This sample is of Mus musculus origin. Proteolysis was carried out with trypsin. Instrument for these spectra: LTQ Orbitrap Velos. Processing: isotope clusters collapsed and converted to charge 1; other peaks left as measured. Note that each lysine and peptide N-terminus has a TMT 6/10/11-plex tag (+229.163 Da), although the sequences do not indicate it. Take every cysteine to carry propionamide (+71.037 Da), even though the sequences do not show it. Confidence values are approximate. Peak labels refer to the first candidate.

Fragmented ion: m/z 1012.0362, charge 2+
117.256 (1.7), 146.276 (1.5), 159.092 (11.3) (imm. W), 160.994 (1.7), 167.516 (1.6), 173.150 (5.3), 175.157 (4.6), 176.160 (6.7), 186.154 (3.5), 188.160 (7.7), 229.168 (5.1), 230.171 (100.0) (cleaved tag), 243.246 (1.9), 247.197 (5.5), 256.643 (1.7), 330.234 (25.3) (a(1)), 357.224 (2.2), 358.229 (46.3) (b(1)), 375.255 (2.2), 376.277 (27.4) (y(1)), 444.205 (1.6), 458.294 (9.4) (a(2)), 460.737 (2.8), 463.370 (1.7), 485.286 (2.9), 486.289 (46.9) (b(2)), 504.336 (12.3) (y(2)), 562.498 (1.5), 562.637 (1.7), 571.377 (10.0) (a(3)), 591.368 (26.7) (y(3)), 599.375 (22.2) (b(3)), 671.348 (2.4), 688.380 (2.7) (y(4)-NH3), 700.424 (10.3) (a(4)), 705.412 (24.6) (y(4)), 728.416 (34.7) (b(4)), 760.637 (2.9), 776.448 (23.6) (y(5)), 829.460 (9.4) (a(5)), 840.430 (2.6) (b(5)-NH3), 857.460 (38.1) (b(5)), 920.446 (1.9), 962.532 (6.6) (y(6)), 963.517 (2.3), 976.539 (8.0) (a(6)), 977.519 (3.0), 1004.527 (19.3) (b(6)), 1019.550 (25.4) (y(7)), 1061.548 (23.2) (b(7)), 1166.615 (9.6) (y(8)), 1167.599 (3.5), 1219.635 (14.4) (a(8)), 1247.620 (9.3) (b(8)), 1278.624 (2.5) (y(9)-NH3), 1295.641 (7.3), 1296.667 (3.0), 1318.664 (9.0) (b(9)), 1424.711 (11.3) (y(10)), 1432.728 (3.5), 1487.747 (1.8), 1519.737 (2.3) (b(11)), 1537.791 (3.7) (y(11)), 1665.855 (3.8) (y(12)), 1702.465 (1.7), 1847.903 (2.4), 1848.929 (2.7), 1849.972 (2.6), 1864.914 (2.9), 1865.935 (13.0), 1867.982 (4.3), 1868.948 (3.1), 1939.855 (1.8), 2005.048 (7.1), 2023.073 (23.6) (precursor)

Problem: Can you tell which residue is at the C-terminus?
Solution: Lysine [K].

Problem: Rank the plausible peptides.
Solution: QQLEEFGWANSQK
Estimated confidence: firm, 99%